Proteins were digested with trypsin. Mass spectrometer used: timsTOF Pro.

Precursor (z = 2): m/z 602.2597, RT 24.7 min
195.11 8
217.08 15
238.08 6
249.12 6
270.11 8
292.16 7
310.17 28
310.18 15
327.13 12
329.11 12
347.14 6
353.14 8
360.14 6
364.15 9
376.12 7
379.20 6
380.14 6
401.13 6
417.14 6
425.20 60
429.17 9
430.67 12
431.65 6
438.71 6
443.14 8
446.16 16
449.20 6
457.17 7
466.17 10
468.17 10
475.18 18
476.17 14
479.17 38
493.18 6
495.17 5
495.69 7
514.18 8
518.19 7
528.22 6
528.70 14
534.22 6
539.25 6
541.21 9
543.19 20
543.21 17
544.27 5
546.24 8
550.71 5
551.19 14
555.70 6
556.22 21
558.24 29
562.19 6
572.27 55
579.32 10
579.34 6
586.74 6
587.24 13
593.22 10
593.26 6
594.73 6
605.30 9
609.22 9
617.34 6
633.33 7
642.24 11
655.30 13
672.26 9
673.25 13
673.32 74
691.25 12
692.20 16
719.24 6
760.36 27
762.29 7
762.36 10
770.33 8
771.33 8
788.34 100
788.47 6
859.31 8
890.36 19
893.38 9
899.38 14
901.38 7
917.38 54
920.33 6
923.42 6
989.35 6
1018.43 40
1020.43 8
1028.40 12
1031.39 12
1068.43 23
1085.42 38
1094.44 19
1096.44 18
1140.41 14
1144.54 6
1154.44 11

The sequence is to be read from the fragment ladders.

The precursor is at m/z 602.2597, its charge is 2+, and its neutral mass is 1202.505 Da.

y series, C-terminal end first, starting from the mass of water plus a proton (19.018):
y2 310.18: +291.16 = maybe K + Y; order not shown
y3 425.20: +115.02 = D
y4 572.27: +147.07 = F
y5 673.32: +101.05 = T
y6 788.34: +115.02 = D
y7 917.38: +129.04 = E
y8 1018.43: +101.05 = T
Delta (MH+ - last y): 185.08 = maybe A + N, or G + Q; order not shown

Partial sequence: (185.08 Da)TEDTFD(291.16 Da).

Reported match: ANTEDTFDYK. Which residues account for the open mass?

The gap of 185.08 is AN, calculated 185.080.
The gap of 291.16 is YK, calculated 291.158.
The peptide's calculated mass is 1202.509 Da.

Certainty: 99%
Peak labels:
270.11 b3-NH3
310.18 y2
364.15 internal DTF
425.20 y3
479.17 internal DTFD
514.18 b5-NH3
572.27 y4
593.26 p-H2O++
673.32 y5
762.29 b7-NH3
770.33 y6-H2O
788.34 y6
899.38 y7-H2O
917.38 y7
1018.43 y8